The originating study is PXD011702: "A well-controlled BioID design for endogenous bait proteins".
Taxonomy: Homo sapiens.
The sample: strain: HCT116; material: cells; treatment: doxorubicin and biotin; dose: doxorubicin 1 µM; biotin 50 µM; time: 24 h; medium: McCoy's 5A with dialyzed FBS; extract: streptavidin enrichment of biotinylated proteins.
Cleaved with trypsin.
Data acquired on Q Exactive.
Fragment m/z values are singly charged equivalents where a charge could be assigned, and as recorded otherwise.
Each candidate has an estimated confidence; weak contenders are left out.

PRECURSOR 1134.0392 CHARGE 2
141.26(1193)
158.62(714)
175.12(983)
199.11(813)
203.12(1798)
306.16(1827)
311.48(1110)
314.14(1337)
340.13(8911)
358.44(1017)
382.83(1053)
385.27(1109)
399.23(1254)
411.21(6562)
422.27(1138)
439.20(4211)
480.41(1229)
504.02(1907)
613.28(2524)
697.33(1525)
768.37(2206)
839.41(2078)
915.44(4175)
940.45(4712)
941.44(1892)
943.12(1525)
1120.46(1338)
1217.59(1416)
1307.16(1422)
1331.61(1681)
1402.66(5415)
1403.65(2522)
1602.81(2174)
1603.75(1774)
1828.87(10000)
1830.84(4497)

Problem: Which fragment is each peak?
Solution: 175.12 = y1 | 306.16 = y2 | 697.33 = y5 | 768.37 = y6 | 839.41 = y7 | 940.45 = y8 | 1331.61 = y11 | 1402.66 = y12 | 1828.87 = y16 | 340.13 = b3 | 439.20 = b4 | 411.21 = a4 | 314.14 = int PES | 613.28 = int PESLAD

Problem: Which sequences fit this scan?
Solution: (pyro)-QPMVPESLADYITAAYVEMR
Confidence: 0.99